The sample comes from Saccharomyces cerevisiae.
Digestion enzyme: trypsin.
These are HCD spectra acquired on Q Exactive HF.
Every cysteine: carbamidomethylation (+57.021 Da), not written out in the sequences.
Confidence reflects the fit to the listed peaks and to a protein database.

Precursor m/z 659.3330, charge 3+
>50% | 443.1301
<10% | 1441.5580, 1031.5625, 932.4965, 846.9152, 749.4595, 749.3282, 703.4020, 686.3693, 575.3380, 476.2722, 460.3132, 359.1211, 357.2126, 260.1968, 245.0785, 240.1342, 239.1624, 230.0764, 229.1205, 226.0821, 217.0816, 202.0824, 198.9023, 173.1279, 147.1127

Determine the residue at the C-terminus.
Lysine, i.e. K.

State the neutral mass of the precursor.
First m/z − 1.00728, then × 3: 1974.977 Da.

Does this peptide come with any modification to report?
Yes, the peptide is modified: acetylation on the N-terminus.

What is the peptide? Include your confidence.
{"(ac)-SNDETVEKVTQQVSELK": 0.99}

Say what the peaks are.
147.1127: y1 | 260.1968: y2 | 476.2722: y4 | 575.3380: y5 | 703.4020: y6 | 932.4965: y8 | 1031.5625: y9 | 359.1211: b3 | 686.3693: y6-17 | 226.0821: b2-18 | 357.2126: internal-VEK

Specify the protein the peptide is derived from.
Tryptophan--tRNA ligase, cytoplasmic (WRS1, Q12109), residues 2 to 18.

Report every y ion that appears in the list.
y1, y2, y4, y5, y6, y8 and y9.